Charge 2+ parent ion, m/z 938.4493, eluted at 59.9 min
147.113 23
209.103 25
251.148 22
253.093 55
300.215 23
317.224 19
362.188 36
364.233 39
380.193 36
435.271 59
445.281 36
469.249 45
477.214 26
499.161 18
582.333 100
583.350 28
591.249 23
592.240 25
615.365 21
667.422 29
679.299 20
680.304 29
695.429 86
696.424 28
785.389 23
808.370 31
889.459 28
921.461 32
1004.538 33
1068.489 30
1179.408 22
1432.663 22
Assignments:
* 147.11 = y1 +K
* 317.22 = y3 +GL
* 445.28 = y5 +GA
* 921.46 = y9
* 380.19 = b3 +ELH
* 680.30 = b6 +DNA
* 808.37 = b7 +Q
* 362.19 = b3-H2O
* 477.21 = b4-H2O
* 591.25 = b5-H2O
* 592.24 = b5-NH3
Leading candidate: ELHDNAQFIEM(+15.99)SGAGLK
Assignment confidence: 90%
PTMs: oxidation on M11
Formula: C80H126N22O28S
Mass error: +0.4 ppm
Explained intensity: 30%
Bonds covered: 7 of 16
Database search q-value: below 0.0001
Protein match: Inosine-5'-monophosphate dehydrogenase (guaB, A0A0H2ZNT2)
Location: 458-474
Neutral mass: 1874.884 Da

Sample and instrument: Organisms in this study: Streptococcus pneumoniae TIGR4 and Streptococcus pneumoniae D39. Sample details: strain: TIGR4; genotype: wild type; material: cell lysate; extract: size-exclusion fractions 4-5, >10 kDa, SDS-PAGE band. Proteins were proteolysed with trypsin. Mass spectrometer: Q Exactive HF.